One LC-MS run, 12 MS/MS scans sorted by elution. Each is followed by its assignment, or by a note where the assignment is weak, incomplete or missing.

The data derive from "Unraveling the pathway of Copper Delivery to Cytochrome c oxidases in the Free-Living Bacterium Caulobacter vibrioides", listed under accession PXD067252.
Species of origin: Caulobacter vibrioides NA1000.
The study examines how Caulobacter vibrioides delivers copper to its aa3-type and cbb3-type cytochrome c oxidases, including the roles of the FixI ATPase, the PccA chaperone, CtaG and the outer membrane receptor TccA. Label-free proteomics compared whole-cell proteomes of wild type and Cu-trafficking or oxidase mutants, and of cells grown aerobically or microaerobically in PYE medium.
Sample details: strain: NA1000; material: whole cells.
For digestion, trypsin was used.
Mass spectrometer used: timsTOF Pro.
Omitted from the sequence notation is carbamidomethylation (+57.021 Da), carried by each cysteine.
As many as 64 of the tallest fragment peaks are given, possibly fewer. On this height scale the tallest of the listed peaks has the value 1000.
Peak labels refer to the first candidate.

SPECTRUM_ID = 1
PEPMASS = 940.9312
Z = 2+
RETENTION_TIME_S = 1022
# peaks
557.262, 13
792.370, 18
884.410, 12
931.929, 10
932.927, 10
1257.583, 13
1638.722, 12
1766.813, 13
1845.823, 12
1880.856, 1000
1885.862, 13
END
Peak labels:
m/z 557.262: b5
m/z 792.370: y6
m/z 884.410: b9-NH3
m/z 931.929: p-H2O++
m/z 1638.722: y15
m/z 1766.813: y16
m/z 1880.856: p
Ranked matches: {"NKGEQTTAAGMYSETHR": "90%"}
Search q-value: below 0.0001
Measured neutral mass: 1879.848 Da

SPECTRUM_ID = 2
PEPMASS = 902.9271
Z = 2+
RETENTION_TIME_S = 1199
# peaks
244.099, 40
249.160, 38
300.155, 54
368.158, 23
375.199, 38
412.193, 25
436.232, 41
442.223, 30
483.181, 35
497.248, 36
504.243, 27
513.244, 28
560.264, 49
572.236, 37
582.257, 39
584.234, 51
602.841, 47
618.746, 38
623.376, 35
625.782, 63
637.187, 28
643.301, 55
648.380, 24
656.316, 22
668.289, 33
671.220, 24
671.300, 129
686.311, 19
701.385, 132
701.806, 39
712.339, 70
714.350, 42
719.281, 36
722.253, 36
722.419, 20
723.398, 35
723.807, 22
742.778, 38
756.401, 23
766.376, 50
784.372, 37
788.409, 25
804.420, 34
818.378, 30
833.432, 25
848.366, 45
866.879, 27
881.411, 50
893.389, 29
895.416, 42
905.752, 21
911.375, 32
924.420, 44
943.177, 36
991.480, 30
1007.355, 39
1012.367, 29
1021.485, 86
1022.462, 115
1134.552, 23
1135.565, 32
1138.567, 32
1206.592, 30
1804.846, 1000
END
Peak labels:
m/z 300.155: b3
m/z 375.199: y3
m/z 504.243: y4
m/z 582.257: b6-H2O
m/z 643.301: a7
m/z 671.300: b7
m/z 712.339: y6
m/z 766.376: b8-H2O
m/z 784.372: b8
m/z 924.420: y8
m/z 1021.485: y9
m/z 1134.552: y10
m/z 1804.846: p
Ranked matches: {"VAEQDGALPPDHAEAER": "90%"}
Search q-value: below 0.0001
Measured neutral mass: 1803.840 Da

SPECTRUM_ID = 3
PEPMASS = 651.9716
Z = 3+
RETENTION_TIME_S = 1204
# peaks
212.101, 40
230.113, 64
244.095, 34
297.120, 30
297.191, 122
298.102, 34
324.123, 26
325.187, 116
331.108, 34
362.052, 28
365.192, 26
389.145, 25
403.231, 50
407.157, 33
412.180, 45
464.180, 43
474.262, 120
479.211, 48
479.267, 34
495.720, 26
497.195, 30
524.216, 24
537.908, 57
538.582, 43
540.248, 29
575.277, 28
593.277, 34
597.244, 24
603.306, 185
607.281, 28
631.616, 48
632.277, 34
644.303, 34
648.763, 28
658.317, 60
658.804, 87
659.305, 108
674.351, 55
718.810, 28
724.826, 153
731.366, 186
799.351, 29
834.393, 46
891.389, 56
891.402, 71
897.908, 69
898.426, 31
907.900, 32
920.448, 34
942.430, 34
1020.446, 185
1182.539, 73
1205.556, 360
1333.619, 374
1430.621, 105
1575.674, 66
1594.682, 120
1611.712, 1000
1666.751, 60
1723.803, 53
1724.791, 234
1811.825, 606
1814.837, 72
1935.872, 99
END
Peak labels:
m/z 212.101: b3-H2O
m/z 230.113: b3
m/z 244.095: internal DQ
m/z 325.187: b4-H2O
m/z 403.231: y4
m/z 407.157: internal YDQ
m/z 464.180: internal YDQG
m/z 474.262: y5
m/z 479.211: internal SLYD
m/z 603.306: y6
m/z 632.277: b12-NH3++
m/z 658.317: y13-H2O++
m/z 658.804: y13-NH3++
m/z 659.305: y13-NH3++ M+1
m/z 674.351: y7
m/z 724.826: y14++
m/z 731.366: y8
m/z 891.402: y9
m/z 897.908: y17-NH3++
m/z 1020.446: y10
m/z 1205.556: y12
m/z 1333.619: y13
m/z 1430.621: y14-H2O
m/z 1594.682: y15-NH3
m/z 1611.712: y15
m/z 1724.791: y16
m/z 1811.825: y17
Ranked matches: {"AASLYDQGKECGAEANAAK": "99%"}
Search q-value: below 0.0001
Measured neutral mass: 1952.893 Da

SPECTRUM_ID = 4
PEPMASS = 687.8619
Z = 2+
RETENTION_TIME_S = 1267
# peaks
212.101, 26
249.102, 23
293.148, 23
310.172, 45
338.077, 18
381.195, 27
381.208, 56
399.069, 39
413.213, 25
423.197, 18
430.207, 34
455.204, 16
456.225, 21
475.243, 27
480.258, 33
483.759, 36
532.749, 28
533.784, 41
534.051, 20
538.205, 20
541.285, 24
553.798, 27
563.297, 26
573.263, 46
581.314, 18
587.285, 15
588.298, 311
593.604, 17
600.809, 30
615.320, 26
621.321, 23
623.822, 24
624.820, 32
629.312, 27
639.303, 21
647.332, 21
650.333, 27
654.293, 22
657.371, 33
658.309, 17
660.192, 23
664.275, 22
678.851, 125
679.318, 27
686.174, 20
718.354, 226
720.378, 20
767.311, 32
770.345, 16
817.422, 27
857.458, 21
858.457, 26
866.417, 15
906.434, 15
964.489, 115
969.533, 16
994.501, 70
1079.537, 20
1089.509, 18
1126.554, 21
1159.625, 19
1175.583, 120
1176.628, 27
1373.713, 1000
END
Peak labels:
m/z 293.148: y2-NH3
m/z 310.172: y2
m/z 381.208: y3
m/z 430.207: internal APNF
m/z 541.285: b5-NH3
m/z 588.298: y10++
m/z 623.822: y11++
m/z 629.312: y5-H2O
m/z 657.371: b6
m/z 678.851: p-H2O++
m/z 718.354: y6
m/z 817.422: y7
m/z 857.458: b8
m/z 964.489: y8
m/z 994.501: b9
m/z 1175.583: y10
Ranked matches: {"KAPNFVAEHAYK": "99%"}
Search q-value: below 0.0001
Measured neutral mass: 1373.709 Da

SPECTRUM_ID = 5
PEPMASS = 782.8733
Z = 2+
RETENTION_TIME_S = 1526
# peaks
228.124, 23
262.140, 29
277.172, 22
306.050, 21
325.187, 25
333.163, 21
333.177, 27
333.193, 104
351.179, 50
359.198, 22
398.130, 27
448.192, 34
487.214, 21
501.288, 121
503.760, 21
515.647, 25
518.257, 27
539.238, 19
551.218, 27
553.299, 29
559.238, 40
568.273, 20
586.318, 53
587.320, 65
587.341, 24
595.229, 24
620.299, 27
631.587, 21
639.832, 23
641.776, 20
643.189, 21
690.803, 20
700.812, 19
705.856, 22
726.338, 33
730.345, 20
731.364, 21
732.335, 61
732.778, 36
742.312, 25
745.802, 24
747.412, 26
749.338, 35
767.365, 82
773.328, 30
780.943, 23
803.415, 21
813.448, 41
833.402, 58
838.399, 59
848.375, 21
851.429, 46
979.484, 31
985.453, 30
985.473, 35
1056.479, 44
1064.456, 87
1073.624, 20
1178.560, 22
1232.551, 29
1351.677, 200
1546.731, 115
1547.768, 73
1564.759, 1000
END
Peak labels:
m/z 333.193: y2
m/z 501.288: y4
m/z 503.760: y8++
m/z 559.238: b6
m/z 700.812: b13-H2O++
m/z 726.338: y13++
m/z 1064.456: b10
m/z 1178.560: y10
m/z 1232.551: b12
Ranked matches: {"LGSEGDYARDPAWK": "90%"}
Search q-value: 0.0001
Measured neutral mass: 1563.732 Da
Another precursor seems to contribute: NVHNWTVQPGVADK (2+), giving y2 262.140, y3 333.177, b3 351.179, y6 586.318, y8 813.448, y12 1351.677

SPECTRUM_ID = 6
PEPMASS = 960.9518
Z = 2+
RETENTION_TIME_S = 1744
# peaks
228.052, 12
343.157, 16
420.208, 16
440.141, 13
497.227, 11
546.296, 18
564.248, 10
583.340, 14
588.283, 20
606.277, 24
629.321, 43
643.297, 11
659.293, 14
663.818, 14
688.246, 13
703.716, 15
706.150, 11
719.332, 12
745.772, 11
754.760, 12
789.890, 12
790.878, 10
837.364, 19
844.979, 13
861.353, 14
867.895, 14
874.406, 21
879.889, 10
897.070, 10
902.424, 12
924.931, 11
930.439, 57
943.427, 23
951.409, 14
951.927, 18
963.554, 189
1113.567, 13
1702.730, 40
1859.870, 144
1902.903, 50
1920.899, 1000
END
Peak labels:
m/z 420.208: y4
m/z 606.277: y6
m/z 629.321: b7
m/z 951.927: p-H2O++
m/z 1113.567: b11
m/z 1920.899: p
Ranked matches: {"GKEASGVWGQLSDGESEGK": "60%", "another sequence or form": "40%"}
Measured neutral mass: 1919.889 Da

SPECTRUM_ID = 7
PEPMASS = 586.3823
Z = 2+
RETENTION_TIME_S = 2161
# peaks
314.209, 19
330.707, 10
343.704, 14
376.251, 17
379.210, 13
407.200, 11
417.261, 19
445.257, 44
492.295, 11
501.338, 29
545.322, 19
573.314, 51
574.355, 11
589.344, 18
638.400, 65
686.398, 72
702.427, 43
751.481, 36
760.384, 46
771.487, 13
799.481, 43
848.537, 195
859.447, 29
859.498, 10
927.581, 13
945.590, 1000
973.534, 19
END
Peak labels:
m/z 376.251: y7++
m/z 379.210: internal LHGA
m/z 445.257: internal PPLH
m/z 501.338: y5
m/z 573.314: internal PPLHGA
m/z 589.344: internal PLHGAL
m/z 638.400: y6
m/z 751.481: y7
m/z 771.487: a8
m/z 799.481: b8
m/z 848.537: y8
m/z 945.590: y9
Ranked matches: {"LIPPLHGALLK": "99%"}
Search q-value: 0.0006
Measured neutral mass: 1170.750 Da

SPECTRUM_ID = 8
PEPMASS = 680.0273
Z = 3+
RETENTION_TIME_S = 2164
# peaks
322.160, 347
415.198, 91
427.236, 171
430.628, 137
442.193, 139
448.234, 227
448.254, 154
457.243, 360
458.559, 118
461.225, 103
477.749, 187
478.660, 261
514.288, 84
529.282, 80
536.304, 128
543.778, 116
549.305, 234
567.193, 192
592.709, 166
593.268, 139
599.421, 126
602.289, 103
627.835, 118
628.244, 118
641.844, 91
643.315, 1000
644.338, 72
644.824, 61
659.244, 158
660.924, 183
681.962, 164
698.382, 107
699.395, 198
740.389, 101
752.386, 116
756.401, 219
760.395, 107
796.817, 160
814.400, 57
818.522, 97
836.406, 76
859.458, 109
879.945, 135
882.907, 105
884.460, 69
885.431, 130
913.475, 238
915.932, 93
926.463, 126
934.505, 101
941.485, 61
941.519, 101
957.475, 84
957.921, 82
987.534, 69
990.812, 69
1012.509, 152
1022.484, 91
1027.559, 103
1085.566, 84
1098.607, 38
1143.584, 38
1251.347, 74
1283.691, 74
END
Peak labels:
m/z 322.160: y7++
m/z 415.198: y4-NH3
m/z 448.234: b8-H2O++
m/z 457.243: b8++
m/z 549.305: b10++
m/z 641.844: b12++
m/z 643.315: y7
m/z 698.382: b6
m/z 756.401: y8
m/z 884.460: y9
m/z 913.475: b8
m/z 941.485: y10
m/z 1012.509: y11
Ranked matches: {"RLEEGLSQLAGQIPGGDAAR": "90%"}
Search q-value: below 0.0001
Measured neutral mass: 2037.060 Da

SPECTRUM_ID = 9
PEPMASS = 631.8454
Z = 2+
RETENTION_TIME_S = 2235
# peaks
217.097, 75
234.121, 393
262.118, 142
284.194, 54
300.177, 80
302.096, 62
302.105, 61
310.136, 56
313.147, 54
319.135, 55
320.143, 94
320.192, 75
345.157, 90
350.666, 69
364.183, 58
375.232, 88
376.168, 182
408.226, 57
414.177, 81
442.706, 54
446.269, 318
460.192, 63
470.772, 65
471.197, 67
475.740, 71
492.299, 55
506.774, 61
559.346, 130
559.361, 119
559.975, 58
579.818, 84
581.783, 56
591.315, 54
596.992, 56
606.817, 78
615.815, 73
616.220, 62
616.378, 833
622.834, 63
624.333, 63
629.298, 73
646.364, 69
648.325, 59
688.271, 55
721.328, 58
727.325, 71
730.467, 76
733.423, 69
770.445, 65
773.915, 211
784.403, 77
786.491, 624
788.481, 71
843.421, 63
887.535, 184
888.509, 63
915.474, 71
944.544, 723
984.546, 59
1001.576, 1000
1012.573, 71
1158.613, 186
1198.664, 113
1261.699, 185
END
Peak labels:
m/z 234.121: a2
m/z 262.118: b2
m/z 300.177: y6-NH3++
m/z 319.135: b3
m/z 375.232: y3
m/z 376.168: b4
m/z 446.269: y4
m/z 559.361: y5
m/z 616.378: y6
m/z 622.834: p-H2O++
m/z 629.298: b7-H2O
m/z 786.491: y8
m/z 887.535: y9
m/z 944.544: y10
m/z 984.546: y11-NH3
m/z 1001.576: y11
Ranked matches: {"NFGGTGLGLAISR": "99%"}
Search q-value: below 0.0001
Measured neutral mass: 1261.676 Da

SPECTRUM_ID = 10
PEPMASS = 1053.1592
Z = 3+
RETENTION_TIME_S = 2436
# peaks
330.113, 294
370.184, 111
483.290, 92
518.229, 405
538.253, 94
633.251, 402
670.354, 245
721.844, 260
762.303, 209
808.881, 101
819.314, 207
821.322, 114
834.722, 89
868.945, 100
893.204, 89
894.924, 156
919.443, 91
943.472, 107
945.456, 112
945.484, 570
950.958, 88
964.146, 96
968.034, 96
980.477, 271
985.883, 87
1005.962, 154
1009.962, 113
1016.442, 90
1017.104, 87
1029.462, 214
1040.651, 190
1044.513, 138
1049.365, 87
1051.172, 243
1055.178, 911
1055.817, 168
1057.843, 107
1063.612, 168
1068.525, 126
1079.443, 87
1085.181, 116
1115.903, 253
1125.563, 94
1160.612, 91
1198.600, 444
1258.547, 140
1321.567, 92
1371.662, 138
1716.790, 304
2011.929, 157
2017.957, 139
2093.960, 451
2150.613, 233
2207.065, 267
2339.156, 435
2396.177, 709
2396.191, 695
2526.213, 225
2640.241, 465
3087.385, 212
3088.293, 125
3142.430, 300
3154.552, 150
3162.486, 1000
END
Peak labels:
m/z 330.113: b3-H2O
m/z 518.229: b5
m/z 633.251: b6
m/z 670.354: y6
m/z 721.844: y14++
m/z 762.303: b7
m/z 819.314: b8
m/z 980.477: y28+++
m/z 1029.462: b10
m/z 1198.600: y23++
m/z 1258.547: y12
m/z 1371.662: y13
m/z 2339.156: y22
m/z 2396.177: y23
m/z 2640.241: y25
Ranked matches: {"MSEGLDEGPILMSQQVAIADDDTAASLHDK": "90%"}
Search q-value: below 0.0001
Measured neutral mass: 3156.456 Da

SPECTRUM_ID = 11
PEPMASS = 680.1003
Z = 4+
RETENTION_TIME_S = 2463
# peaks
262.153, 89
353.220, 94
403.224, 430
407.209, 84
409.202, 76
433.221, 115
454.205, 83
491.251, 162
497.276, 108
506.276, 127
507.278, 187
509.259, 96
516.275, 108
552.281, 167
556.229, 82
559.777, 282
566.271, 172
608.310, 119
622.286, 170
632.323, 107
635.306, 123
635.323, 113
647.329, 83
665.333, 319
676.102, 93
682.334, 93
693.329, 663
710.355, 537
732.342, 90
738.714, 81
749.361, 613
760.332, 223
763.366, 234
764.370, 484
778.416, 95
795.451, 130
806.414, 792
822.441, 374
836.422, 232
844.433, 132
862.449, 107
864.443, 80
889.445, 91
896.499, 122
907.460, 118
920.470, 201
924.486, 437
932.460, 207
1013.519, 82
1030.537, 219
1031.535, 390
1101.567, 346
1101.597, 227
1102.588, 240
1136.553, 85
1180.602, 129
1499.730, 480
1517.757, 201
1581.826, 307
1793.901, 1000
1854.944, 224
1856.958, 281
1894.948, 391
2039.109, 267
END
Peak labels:
m/z 353.220: internal PAAL
m/z 403.224: b8-H2O++
m/z 407.209: y3
m/z 454.205: b4-NH3
m/z 506.276: y4
m/z 559.777: b11-H2O++
m/z 608.310: b12-H2O++
m/z 622.286: b6-NH3
m/z 632.323: y17+++
m/z 635.323: y5
m/z 682.334: b13-NH3++
m/z 693.329: b7-NH3
m/z 710.355: b7
m/z 732.342: y6-NH3
m/z 749.361: y6
m/z 806.414: b8-NH3
m/z 844.433: b16++
m/z 862.449: y7
m/z 896.499: a9
m/z 907.460: b9-NH3
m/z 924.486: b9
m/z 1013.519: y9-NH3
m/z 1030.537: y9
m/z 1031.535: y19-NH3++
m/z 1101.567: y10
m/z 1136.553: b11
m/z 1499.730: b14-H2O
m/z 1517.757: b14
m/z 1581.826: y14
m/z 1793.901: y16
m/z 1894.948: y17
Ranked matches: {"QADRPAALTPDPFHVAPALNEVMTR": "99%"}
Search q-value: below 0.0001
Measured neutral mass: 2716.372 Da

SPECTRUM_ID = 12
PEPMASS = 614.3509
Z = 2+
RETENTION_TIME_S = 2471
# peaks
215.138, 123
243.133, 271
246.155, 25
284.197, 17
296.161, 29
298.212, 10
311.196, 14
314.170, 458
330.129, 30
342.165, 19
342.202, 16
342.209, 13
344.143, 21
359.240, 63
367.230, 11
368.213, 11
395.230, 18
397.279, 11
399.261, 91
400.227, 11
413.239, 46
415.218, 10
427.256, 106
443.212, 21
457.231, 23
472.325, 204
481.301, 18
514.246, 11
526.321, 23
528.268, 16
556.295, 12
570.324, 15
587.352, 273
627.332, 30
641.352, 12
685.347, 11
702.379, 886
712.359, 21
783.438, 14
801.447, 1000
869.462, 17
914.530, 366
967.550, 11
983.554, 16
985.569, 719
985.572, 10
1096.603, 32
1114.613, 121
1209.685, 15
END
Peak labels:
m/z 215.138: a2
m/z 243.133: b2
m/z 246.155: y2
m/z 284.197: internal ALV
m/z 296.161: b3-H2O
m/z 298.212: internal LIA
m/z 314.170: b3
m/z 330.129: internal VDD
m/z 342.202: internal DLI
m/z 344.143: internal DDL
m/z 359.240: y3
m/z 399.261: a4
m/z 413.239: internal EALV
m/z 427.256: b4
m/z 443.212: internal LVDD
m/z 457.231: internal DDLI
m/z 472.325: y4
m/z 526.321: b5
m/z 570.324: y5-NH3
m/z 587.352: y5
m/z 641.352: b6
m/z 685.347: y6-NH3
m/z 702.379: y6
m/z 783.438: y7-H2O
m/z 801.447: y7
m/z 869.462: b8
m/z 914.530: y8
m/z 967.550: y9-H2O
m/z 985.569: y9
m/z 1096.603: y10-H2O
m/z 1114.613: y10
Ranked matches: {"LEALVDDLIAR": "99%"}
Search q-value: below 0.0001
Measured neutral mass: 1226.687 Da